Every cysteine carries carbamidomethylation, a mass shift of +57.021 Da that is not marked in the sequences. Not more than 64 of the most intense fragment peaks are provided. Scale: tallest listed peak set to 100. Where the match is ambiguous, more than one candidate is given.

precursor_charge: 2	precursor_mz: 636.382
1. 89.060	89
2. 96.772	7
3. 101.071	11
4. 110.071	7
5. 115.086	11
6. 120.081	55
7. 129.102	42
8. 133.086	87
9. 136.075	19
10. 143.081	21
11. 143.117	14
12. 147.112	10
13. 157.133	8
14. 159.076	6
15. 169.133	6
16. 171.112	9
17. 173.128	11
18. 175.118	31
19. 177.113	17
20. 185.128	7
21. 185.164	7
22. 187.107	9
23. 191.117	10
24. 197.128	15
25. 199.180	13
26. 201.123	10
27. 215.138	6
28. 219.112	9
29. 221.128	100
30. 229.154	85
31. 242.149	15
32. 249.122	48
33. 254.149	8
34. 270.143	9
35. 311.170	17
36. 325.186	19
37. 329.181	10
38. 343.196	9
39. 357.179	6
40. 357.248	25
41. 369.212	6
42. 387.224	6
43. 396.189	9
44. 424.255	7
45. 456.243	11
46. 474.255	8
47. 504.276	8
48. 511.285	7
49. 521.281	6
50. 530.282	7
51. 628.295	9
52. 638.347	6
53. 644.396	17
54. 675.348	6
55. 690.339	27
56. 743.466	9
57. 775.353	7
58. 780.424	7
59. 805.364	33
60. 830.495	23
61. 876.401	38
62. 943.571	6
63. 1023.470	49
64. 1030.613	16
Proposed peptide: AAVSLSVSTVKPL - confident
Modified residues: none
Calculated mass: 1270.7497 Da
Explained intensity: 22%
Cleavages seen: 8 of 12
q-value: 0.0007
Measured neutral mass: 1270.749 Da
Specificity: one end was not made by the enzyme
Residues the ladder does not order: S8-V10, P12-L13
Fragment annotation: 115.09 is a(2) | 143.08 is b(2) | 229.15 is y(2) | 242.15 is b(3) | 311.17 is b(4)-H2O | 329.18 is b(4) | 357.25 is y(3) | 387.22 is int VSLS | 424.26 is b(5)-H2O | 511.29 is b(6)-H2O | 644.40 is y(6) | 743.47 is y(7) | 830.50 is y(8) | 943.57 is y(9) | 1030.61 is y(10)

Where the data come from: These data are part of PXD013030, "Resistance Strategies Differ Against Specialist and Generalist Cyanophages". enzyme=trypsin. Instrument = Q Exactive; fragmentation = HCD.